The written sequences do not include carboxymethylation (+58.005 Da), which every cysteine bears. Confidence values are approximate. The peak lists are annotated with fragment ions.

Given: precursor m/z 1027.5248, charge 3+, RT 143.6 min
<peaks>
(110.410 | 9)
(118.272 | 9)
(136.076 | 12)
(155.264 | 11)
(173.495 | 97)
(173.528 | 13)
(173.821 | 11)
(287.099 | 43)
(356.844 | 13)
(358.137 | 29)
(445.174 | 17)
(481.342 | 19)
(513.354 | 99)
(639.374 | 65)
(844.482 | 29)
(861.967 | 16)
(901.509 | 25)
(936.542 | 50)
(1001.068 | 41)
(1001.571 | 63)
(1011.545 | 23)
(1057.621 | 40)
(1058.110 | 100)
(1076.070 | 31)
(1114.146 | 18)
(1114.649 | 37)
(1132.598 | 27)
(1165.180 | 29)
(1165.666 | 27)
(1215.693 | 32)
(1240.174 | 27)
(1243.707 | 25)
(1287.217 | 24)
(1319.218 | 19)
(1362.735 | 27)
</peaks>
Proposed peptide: unidentified
Measured neutral mass: 3079.553 Da

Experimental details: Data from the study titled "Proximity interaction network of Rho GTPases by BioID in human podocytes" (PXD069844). Sample origin: Homo sapiens. BioID proximity labelling in immortalized human podocytes with BirA-tagged RhoA, Rac1 and Cdc42 baits. Baits cover wild-type, nucleotide-free and constitutively active forms to map interactors of each nucleotide state. The protease used was trypsin. The peptides were measured on Orbitrap Fusion.